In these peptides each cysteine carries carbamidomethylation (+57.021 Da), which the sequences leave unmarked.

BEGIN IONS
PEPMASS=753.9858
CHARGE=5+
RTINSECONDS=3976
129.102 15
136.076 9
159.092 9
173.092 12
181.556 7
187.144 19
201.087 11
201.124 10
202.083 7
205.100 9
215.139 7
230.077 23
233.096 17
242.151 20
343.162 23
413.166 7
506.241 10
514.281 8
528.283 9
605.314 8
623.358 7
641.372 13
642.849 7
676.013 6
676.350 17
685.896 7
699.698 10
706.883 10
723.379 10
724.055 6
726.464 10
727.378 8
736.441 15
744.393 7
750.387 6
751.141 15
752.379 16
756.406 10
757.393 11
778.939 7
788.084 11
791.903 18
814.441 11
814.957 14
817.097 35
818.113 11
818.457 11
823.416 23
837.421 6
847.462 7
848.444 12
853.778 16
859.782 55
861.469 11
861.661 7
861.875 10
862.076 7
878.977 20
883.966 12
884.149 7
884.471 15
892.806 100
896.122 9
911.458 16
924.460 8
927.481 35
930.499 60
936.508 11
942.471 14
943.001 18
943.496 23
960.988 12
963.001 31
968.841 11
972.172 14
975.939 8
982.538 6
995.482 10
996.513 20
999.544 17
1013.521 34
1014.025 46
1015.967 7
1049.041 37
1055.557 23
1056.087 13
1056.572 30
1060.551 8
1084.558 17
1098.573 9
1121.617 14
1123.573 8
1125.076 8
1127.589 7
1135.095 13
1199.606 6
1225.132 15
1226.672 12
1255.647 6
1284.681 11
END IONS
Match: LQQEKEWLLAEETAATASAIEAMKKAYQEELSR
Certainty: high, 99%
PTMs: none
Chemical formula: C164H265N43O56S
Theoretical neutral mass: 3764.8931 Da
Explained intensity: 29%
Bonds covered: 16 of 32
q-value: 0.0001
Explained peaks: imm. Y at 136.076 | imm. W at 159.092 | b2+ at 242.151 | b8++ at 528.283 | y18+++ at 676.013 | b11-NH3++ at 676.350 | y19+++ at 699.698 | y20+++ at 723.379 | y12++ at 727.378 | p-H2O^5 at 750.387 | y13++ at 791.903 | y14++ at 848.444 | y15++ at 883.966 | y15++ 13C at 884.471 | y16++ at 927.481 | b7+ at 942.471 | y17++ at 963.001 | y8+ at 995.482 | y18++ at 1013.521 | y18++ 13C at 1014.025 | y19++ at 1049.041 | b8+ at 1055.557 | y20++ at 1084.558 | y9+ at 1123.573 | y21++ at 1135.095 | y22++ at 1199.606

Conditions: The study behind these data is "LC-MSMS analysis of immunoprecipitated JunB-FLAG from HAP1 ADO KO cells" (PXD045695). Source organism: Homo sapiens. Conditions of this sample: strain: HAP1; material: cells; genotype: ADO knockout, transfected with JUNB-FLAG plasmid; health: chronic myelogenous leukemia derived cell line; treatment: non-targeting control siRNA; dose: 25 nM siRNA; medium: IMDM; extract: JUNB-FLAG immunoprecipitation (Flag-Trap), Arg-C digest. Instrument = Orbitrap Eclipse; fragmentation = HCD.